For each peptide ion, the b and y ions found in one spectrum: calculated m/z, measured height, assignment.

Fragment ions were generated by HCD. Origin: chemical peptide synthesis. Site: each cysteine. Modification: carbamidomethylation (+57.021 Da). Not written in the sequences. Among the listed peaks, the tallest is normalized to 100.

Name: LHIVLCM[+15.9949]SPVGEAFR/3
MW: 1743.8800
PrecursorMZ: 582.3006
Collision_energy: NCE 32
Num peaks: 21
175.119 14 y1+
251.150 34 b2+
322.187 3 y2+
364.234 24 b3+
368.712 9 b6++
388.208 26 y7++
393.224 13 y3+
431.725 3 y8++
442.230 4 b7++
463.303 24 b4+
485.746 3 b8++
522.267 6 y4+
576.387 29 b5+
579.289 85 y5+
678.357 30 y6+
736.417 22 b6+
775.410 100 y7+
862.442 25 y8+
883.453 7 b7+
970.485 10 b8+
1009.477 2 y9+

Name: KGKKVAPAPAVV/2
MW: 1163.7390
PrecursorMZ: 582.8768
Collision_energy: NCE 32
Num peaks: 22
118.086 2 y1+
186.124 5 b2+
217.155 20 y2+
314.219 4 b3+
355.240 6 b7++
385.245 20 y4+
390.758 23 b8++
426.271 3 y9++
439.285 24 b9++
442.314 5 b4+
474.803 100 b10++
524.337 53 b11++
541.382 6 b5+
553.334 4 y6+
612.419 17 b6+
624.372 3 y7+
709.472 9 b7+
780.509 54 b8+
851.535 8 y9+
948.599 41 b10+
1036.651 2 y11+
1047.667 5 b11+

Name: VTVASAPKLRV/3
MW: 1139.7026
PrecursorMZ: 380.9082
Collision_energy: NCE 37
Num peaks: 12
201.123 100 b2+
274.187 12 y2+
306.713 69 y5++
342.232 12 y6++
385.748 8 y7++
387.271 27 y3+
421.266 12 y8++
515.366 27 y4+
612.419 81 y5+
683.456 15 y6+
770.488 35 y7+
841.525 46 y8+